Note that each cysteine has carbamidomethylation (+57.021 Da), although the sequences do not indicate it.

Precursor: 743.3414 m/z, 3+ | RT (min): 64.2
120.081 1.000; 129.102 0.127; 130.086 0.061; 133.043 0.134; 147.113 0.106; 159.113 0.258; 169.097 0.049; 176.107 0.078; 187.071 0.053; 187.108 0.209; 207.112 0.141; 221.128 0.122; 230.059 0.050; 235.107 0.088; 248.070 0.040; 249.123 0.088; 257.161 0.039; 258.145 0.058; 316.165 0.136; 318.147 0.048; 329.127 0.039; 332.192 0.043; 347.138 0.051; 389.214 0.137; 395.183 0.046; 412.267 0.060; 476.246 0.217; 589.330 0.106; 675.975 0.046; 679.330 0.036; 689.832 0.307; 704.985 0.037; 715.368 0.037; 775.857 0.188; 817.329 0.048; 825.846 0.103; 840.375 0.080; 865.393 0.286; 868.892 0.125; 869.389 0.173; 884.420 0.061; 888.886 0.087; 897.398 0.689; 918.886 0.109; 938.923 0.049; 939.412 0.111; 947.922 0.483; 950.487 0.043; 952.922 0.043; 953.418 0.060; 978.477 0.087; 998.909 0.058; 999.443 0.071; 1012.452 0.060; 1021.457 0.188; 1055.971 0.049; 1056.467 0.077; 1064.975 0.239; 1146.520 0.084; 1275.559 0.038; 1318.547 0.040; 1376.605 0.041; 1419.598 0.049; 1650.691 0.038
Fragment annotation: 147.113 (y1 +K) | 332.192 (y3 +GQ) | 389.214 (y4 +G) | 476.246 (y5 +S) | 589.330 (y6 +L) | 689.832 (y12^2) | 775.857 (y14^2 +GD) | 840.375 (y15^2 +E) | 868.892 (y16^2 +G) | 897.398 (y17^2 +G) | 947.922 (y18^2 +T) | 1021.457 (y19^2 +F) | 1064.975 (y20^2 +S) | 187.108 (b2 +VS) | 129.102 (y1-H2O) | 130.086 (y1-NH3) | 257.161 (y2-H2O) | 258.145 (y2-NH3) | 888.886 (y17-NH3^2) | 938.923 (y18-H2O^2) | 939.412 (y18-NH3^2) | 1012.452 (y19-H2O^2) | 1055.971 (y20-H2O^2) | 1056.467 (y20-NH3^2) | 169.097 (b2-H2O) | 316.165 (b3-H2O) | 159.113 (a2) | 187.071 (int GE) | 207.112 (int SF-CO) | 221.128 (int FT-CO) | 235.107 (int SF) | 249.123 (int FT) | 120.081 (immonium F) | 869.389 (y16^2 iso1)
Possible peptides:
  VSFTGGEGDMREMNQLSGGQK: 99%
PTMs: none | Mass error: +1.2 ppm | Share of listed intensity explained: 75% | Cleavages seen: 13 of 20 | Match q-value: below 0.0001 | Organism: Trichoplusia ni

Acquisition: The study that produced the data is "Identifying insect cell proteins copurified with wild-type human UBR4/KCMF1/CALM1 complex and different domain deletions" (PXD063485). Sample species: Trichoplusia ni. Sample conditions: strain: High Five cells; material: purified recombinant human UBR4/KCMF1/CALM1 complex with copurified insect proteins; extract: HisTrap affinity and size-exclusion purification. The enzyme used for digestion was trypsin. These are HCD spectra acquired on Orbitrap Exploris 480.